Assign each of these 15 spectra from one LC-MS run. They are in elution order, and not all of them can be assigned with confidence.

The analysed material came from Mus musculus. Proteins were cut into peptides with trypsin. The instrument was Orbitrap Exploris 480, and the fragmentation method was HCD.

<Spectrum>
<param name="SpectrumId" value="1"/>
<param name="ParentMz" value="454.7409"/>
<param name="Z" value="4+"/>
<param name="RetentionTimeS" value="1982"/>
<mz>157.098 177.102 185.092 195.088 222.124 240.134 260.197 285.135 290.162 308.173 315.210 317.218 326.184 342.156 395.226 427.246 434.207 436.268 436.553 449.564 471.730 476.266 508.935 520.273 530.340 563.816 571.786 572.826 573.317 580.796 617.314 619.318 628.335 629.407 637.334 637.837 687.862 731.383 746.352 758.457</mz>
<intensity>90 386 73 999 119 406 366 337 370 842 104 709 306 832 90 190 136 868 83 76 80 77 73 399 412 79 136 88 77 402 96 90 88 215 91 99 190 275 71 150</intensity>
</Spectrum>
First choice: EKPSTEEEKEVGGLRK
Probability correct: 0.99
Elemental formula: C76H130N22O29 | Theoretical neutral mass: 1814.9374 Da | Matched intensity: 25%
Ions assigned: 530.340 [y(5)]; 629.407 [y(6)]; 315.210 [y(6)++]; 758.457 [y(7)]; 572.826 [y(10)++]; 637.334 [y(11)++]; 687.862 [y(12)++]; 731.383 [y(13)++]; 520.273 [y(14)+++]; 563.816 [y(10)-H2O++]; 628.335 [y(11)-H2O++]; 240.134 [b(2)-H2O]; 637.837 [y(11)++ 13C]

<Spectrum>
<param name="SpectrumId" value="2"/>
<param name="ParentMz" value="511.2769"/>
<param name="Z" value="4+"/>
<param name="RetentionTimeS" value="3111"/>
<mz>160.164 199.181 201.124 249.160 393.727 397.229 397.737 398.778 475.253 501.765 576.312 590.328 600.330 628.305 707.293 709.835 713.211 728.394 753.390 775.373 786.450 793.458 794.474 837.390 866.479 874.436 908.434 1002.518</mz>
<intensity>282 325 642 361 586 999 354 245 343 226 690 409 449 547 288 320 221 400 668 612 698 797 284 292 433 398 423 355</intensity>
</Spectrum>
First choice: KLTQEQAQLSEPLGTDRK
Probability correct: 0.90
Elemental formula: C86H148N26O31 | Theoretical neutral mass: 2041.0804 Da | Matched intensity: 32%
Ions assigned: 576.312 [y(5)]; 786.450 [y(7)]; 393.727 [y(7)++]; 1002.518 [y(9)]; 501.765 [y(9)++]; 600.330 [b(5)]; 728.394 [b(6)]; 753.390 [b(14)-H2O++]

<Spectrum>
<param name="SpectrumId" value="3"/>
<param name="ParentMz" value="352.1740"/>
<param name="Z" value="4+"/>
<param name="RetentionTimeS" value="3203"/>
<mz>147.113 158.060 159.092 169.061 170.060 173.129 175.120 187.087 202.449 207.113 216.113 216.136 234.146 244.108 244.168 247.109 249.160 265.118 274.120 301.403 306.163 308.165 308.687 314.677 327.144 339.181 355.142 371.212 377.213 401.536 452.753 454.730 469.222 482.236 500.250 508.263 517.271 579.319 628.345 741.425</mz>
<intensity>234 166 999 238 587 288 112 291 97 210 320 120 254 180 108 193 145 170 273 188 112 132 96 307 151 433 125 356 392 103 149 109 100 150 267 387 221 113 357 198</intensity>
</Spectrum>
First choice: EGWEYLKEHSK
Probability correct: 0.99
Elemental formula: C64H92N16O20 | Theoretical neutral mass: 1404.6674 Da | Matched intensity: 53%
Ions assigned: 147.113 [y(1)]; 234.146 [y(2)]; 500.250 [y(4)]; 628.345 [y(5)]; 314.677 [y(5)++]; 741.425 [y(6)]; 371.212 [y(6)++]; 452.753 [y(7)++]; 517.271 [y(8)++]; 216.136 [y(2)-H2O]; 482.236 [y(4)-H2O]; 306.163 [y(5)-NH3++]; 508.263 [y(8)-H2O++]; 169.061 [b(2)-H2O]; 355.142 [b(3)-H2O]; 216.113 [internal GW-CO]; 244.108 [internal GW]; 159.092 [imm. W]

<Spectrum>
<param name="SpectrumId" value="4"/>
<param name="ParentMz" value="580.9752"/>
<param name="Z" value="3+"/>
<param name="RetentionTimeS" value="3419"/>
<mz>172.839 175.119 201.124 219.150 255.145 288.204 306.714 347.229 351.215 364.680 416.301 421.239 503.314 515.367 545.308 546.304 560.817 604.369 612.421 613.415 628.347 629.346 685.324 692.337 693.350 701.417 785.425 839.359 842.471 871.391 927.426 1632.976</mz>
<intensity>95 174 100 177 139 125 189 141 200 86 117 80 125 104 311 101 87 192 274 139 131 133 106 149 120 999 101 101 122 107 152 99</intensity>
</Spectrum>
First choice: NGPSDQKEALPTGVTVK
Probability correct: 0.90
Elemental formula: C74H125N21O27 | Theoretical neutral mass: 1739.9054 Da | Matched intensity: 38%
Ions assigned: 347.229 [y(3)]; 503.314 [y(5)]; 604.369 [y(6)]; 701.417 [y(7)]; 351.215 [y(7)++]; 785.425 [y(15)++]; 927.426 [b(9)]; 839.359 [b(8)-NH3]
Probably mixed in: IFHTVTTTDDPVIRK (3+), giving 416.301 [y(3)]; 515.367 [y(4)]; 612.421 [y(5)]; 842.471 [y(7)]

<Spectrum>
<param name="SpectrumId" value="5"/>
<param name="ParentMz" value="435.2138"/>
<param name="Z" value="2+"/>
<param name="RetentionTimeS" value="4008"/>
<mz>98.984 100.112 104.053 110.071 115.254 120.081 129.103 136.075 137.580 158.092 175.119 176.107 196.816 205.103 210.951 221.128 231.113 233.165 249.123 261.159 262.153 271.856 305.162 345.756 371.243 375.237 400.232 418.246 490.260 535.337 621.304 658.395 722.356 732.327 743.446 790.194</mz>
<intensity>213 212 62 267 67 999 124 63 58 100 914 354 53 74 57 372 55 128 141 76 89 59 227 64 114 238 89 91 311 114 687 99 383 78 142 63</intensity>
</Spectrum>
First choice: FTMDLSR
Probability correct: 0.99
Elemental formula: C37H60N10O12S | Theoretical neutral mass: 868.4113 Da | Matched intensity: 60%
Ions assigned: 175.119 [y(1)]; 262.153 [y(2)]; 375.237 [y(3)]; 490.260 [y(4)]; 621.304 [y(5)]; 722.356 [y(6)]; 249.123 [b(2)]; 158.092 [y(1)-NH3]; 231.113 [b(2)-H2O]; 221.128 [a(2)]; 104.053 [imm. M]; 120.081 [imm. F]

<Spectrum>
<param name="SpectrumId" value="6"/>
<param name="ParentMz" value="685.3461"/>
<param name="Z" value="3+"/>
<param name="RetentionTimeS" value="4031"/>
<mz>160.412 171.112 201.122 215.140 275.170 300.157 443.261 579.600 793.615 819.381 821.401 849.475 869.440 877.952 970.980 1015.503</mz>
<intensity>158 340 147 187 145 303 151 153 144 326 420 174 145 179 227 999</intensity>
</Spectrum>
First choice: LGELTM(ox)QLHPVSDSSPAGAK
Probability correct: 0.90
Elemental formula: C87H144N24O31S | Theoretical neutral mass: 2053.0150 Da | Matched intensity: 85%
Ions assigned: 275.170 [y(3)]; 443.261 [y(5)]; 819.381 [y(9)]; 1015.503 [y(11)]; 821.401 [y(16)++]; 877.952 [y(17)++]; 970.980 [y(19)++]; 171.112 [b(2)]; 300.157 [b(3)]; 201.122 [y(2)-NH3]; 869.440 [y(17)-NH3++]; 215.140 [internal LT]

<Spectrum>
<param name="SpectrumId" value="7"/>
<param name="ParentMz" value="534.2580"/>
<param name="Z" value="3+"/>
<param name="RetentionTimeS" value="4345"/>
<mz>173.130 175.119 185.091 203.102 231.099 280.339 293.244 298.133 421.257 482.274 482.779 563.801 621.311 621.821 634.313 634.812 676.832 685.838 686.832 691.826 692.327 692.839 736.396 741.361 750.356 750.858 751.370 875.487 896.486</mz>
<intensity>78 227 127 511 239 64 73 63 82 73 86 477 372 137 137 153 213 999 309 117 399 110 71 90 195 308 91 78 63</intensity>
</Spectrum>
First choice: TEEDYARDSLFVR
Probability correct: 0.99
Elemental formula: C69H105N19O25 | Theoretical neutral mass: 1599.7529 Da | Matched intensity: 68%
Ions assigned: 175.119 [y(1)]; 421.257 [y(3)]; 736.396 [y(6)]; 482.274 [y(8)++]; 563.801 [y(9)++]; 621.311 [y(10)++]; 685.838 [y(11)++]; 750.356 [y(12)++]; 231.099 [b(2)]; 875.487 [y(7)-NH3]; 676.832 [y(11)-H2O++]; 741.361 [y(12)-H2O++]; 203.102 [a(2)]; 482.779 [y(8)++ 13C]; 750.858 [y(12)++ 13C]

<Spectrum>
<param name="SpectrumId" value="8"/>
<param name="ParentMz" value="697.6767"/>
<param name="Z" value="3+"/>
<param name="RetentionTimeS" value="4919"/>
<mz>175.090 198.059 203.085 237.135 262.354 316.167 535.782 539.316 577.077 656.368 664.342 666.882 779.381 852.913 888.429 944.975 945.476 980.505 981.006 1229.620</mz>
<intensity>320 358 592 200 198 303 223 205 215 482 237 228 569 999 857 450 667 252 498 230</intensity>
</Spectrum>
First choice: MALAFTEQEEREPPSLSR
Probability correct: 0.90
Elemental formula: C89H143N25O31S | Theoretical neutral mass: 2090.0103 Da | Matched intensity: 80%
Ions assigned: 656.368 [y(6)]; 535.782 [y(9)++]; 664.342 [y(11)++]; 779.381 [y(13)++]; 852.913 [y(14)++]; 888.429 [y(15)++]; 944.975 [y(16)++]; 980.505 [y(17)++]; 203.085 [b(2)]; 316.167 [b(3)]; 175.090 [a(2)]; 945.476 [y(16)++ 13C]; 981.006 [y(17)++ 13C]

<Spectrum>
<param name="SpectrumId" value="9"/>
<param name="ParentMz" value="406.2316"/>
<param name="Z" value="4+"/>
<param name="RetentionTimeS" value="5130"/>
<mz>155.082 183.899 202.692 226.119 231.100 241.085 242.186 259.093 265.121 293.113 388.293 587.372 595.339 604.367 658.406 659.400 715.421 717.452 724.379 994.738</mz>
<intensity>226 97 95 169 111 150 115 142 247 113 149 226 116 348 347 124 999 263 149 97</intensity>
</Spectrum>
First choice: YEEEIKILTDKLK
Probability correct: 0.90
Elemental formula: C74H124N16O24 | Theoretical neutral mass: 1620.8974 Da | Matched intensity: 29%
Ions assigned: 388.293 [y(3)]; 604.367 [y(5)]; 717.452 [y(6)]; 293.113 [b(2)]; 242.186 [y(2)-H2O]; 265.121 [a(2)]

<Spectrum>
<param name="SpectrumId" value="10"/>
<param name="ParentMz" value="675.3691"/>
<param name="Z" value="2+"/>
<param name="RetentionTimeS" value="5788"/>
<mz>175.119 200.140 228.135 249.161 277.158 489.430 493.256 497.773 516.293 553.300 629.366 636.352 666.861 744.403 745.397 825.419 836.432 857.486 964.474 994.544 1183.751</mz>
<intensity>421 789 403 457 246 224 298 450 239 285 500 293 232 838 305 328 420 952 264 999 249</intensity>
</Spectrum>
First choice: INQHLDTKQPR
Probability correct: 0.99
Elemental formula: C57H96N20O18 | Theoretical neutral mass: 1348.7211 Da | Matched intensity: 67%
Ions assigned: 175.119 [y(1)]; 629.366 [y(5)]; 744.403 [y(6)]; 857.486 [y(7)]; 994.544 [y(8)]; 497.773 [y(8)++]; 228.135 [b(2)]; 493.256 [b(4)]; 553.300 [y(9)-NH3++]; 200.140 [a(2)]; 666.861 [precursor-NH3++]

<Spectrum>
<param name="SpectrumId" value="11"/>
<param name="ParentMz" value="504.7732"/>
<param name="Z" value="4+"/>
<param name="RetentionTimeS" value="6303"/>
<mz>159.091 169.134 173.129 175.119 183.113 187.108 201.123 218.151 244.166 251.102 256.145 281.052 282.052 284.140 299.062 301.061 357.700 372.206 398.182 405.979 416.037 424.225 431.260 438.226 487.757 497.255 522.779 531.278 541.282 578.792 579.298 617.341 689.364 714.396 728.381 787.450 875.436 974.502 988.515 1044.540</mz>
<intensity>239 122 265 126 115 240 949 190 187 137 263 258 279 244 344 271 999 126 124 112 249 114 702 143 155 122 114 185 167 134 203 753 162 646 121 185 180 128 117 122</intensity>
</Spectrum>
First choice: DKYIHAFVSLGAPWGGVAK
Probability correct: 0.90
Elemental formula: C96H142N24O24 | Theoretical neutral mass: 2015.0629 Da | Matched intensity: 64%
Ions assigned: 218.151 [y(2)]; 431.260 [y(5)]; 617.341 [y(6)]; 714.396 [y(7)]; 357.700 [y(7)++]; 728.381 [b(6)]; 875.436 [b(7)]; 438.226 [b(7)++]; 974.502 [b(8)]; 487.757 [b(8)++]; 531.278 [b(9)++]; 201.123 [y(2)-NH3]; 579.298 [b(10)-NH3++]; 187.108 [internal VS]; 256.145 [internal PW-CO]; 284.140 [internal PW]; 398.182 [internal PWGG]; 497.255 [internal PWGGV]; 159.091 [imm. W]

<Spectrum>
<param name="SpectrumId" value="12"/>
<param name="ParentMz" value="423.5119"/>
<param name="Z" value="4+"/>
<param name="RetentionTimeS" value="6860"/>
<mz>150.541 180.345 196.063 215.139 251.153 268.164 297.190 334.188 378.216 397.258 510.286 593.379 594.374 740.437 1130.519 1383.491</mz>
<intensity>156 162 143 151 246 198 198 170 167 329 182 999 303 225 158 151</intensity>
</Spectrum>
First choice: LSKPGLLELFPVHLK
Probability correct: 0.60
Ions assigned: 397.258 [y(3)]; 593.379 [y(5)]; 297.190 [y(5)++]; 740.437 [y(6)]; 268.164 [internal PGL]; 334.188 [internal PVH]

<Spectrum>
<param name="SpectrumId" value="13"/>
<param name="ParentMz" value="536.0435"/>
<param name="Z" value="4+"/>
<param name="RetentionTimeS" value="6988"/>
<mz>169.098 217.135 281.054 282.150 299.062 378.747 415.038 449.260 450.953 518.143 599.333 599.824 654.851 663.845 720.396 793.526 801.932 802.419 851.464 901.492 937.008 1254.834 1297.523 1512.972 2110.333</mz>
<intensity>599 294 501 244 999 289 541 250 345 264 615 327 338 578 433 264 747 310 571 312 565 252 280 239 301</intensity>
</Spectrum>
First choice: TAPAVVYIEILDRHPFSGR
Probability correct: 0.90
Elemental formula: C98H153N27O27 | Theoretical neutral mass: 2140.1429 Da | Matched intensity: 34%
Ions assigned: 282.150 [y(5)++]; 599.333 [y(10)++]; 663.845 [y(11)++]; 720.396 [y(12)++]; 801.932 [y(13)++]; 851.464 [y(14)++]; 654.851 [y(11)-H2O++]

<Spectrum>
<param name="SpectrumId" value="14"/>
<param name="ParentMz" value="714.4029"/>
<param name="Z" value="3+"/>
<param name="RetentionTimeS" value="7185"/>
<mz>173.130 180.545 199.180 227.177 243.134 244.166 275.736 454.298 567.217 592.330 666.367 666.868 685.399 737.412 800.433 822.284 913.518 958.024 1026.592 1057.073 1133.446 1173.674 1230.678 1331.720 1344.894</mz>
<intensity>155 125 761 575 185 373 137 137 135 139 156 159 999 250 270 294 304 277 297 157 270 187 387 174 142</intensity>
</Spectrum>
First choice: LLLEAQAATGFLLDPVKGER
Probability correct: 0.90
Elemental formula: C97H161N25O29 | Theoretical neutral mass: 2140.1892 Da | Matched intensity: 71%
Ions assigned: 685.399 [y(6)]; 800.433 [y(7)]; 913.518 [y(8)]; 1026.592 [y(9)]; 1173.674 [y(10)]; 1230.678 [y(11)]; 1331.720 [y(12)]; 666.367 [y(12)++]; 737.412 [y(14)++]; 958.024 [y(18)++]; 227.177 [b(2)]; 199.180 [a(2)]; 243.134 [internal LE]; 666.868 [y(12)++ 13C]

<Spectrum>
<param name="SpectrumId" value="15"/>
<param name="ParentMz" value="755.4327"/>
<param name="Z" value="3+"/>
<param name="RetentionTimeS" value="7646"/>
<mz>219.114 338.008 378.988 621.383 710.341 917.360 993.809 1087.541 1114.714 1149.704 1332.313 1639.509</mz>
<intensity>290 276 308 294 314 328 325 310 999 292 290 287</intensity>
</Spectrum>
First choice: AFFAEVVSEAVPLVLALVPHR
Probability correct: 0.60
Ions assigned: 621.383 [y(5)]; 1114.714 [y(10)]; 219.114 [b(2)]